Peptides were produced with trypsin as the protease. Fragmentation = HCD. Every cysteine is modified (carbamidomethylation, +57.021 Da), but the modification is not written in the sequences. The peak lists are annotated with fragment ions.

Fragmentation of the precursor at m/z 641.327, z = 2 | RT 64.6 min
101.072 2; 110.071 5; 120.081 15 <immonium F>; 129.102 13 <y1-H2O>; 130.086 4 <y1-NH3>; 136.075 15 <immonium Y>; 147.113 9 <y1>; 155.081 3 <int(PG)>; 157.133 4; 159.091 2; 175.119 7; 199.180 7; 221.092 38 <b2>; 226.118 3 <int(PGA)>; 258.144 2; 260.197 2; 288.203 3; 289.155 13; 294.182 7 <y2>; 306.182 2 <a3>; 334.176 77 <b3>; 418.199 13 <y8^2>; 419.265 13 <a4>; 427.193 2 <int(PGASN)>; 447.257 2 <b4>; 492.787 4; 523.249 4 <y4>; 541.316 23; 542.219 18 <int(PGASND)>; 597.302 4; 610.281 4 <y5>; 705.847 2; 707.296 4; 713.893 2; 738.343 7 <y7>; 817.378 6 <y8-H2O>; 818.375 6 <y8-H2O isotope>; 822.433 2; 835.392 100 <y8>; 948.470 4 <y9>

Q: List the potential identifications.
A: YGLIPGASNDFK
Confidence: high, 99%
Runners-up: none in contention

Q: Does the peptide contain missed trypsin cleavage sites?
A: Zero.